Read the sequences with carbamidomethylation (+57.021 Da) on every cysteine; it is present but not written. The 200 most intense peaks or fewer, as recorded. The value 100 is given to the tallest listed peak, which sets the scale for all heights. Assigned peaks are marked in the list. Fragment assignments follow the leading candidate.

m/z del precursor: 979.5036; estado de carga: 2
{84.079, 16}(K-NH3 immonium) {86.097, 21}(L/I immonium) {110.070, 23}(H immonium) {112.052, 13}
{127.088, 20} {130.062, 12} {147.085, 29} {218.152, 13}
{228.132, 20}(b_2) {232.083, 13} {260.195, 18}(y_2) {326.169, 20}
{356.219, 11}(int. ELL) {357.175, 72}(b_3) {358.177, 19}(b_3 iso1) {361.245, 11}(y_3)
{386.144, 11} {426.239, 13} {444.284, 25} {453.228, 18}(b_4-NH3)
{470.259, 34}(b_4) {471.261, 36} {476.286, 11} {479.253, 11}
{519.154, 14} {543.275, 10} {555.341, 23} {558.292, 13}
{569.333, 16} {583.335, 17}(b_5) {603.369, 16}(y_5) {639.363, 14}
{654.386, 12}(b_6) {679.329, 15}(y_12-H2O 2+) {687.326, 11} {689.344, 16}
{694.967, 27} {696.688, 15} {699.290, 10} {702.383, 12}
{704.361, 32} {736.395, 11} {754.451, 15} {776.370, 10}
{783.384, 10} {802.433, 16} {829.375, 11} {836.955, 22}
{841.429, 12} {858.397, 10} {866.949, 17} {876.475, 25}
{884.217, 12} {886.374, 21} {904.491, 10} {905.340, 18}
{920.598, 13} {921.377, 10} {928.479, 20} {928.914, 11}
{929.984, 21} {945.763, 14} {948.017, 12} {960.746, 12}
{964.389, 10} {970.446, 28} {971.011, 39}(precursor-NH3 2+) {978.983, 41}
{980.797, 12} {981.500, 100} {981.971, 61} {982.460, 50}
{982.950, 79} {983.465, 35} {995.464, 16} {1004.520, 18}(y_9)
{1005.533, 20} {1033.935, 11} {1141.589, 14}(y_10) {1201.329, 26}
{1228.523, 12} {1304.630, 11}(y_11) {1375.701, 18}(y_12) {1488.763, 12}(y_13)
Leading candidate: LNELLAYHTGQDLETIK [near certain]
Molecular formula: C87H140N22O29
Calculated monoisotopic mass: 1957.0157 Da
Bond coverage: 10 of 16
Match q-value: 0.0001
Species: Pseudomonas taiwanensis
Measured neutral mass: 1956.993 Da
Residues whose order the peaks leave open: L1-N2, T9-D12, L13-E14, I16-K17

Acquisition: In terms of species, the sample is from Pseudomonas taiwanensis. Cells sampled at OD600 0.5, 2.5 and after glucose depletion; proteins extracted from biomass and prepared for shotgun proteomics by a published protocol; LC-MS on an Agilent 6550 iFunnel Q-TOF. The sample: strain: VLB120; material: cells. Protein cleavage by trypsin. MS instrument: 6550 iFunnel Q-TOF LC/MS.